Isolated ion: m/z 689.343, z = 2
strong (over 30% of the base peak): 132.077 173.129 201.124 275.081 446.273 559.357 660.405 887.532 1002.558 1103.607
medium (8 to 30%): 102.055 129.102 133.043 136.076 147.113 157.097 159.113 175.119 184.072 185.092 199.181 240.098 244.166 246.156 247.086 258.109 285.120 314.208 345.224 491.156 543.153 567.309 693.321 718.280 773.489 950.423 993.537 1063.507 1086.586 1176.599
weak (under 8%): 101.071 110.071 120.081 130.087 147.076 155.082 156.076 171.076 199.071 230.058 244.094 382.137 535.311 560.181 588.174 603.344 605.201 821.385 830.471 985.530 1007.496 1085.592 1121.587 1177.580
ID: (+57.02)-GC(+57.02)TDNLTLTVAR
Probability correct: 80%
Next best: nothing close
Explained peaks:
660.41  y6
1103.61  y10
201.12  internal TV
173.13  internal TV-CO
1002.56  y9
446.27  y4
559.36  y5
275.08  b2
887.53  y8
175.12  y1
246.16  y2
773.49  y7
247.09  a2
345.22  y3
314.21  internal LTV
491.16  b4
1086.59  y10-NH3
133.04  immonium C(cam)
718.28  b6
1085.59  y10-H2O
985.53  y9-NH3
588.17  b5-NH3
605.20  b5

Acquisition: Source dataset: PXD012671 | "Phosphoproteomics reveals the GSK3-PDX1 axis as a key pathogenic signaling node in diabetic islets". Species listed for the study: Homo sapiens and Mus musculus. Experimental condition: material: pancreatic islets. Proteins were digested with trypsin. The measurements used Q Exactive as the mass spectrometer and HCD for fragmentation.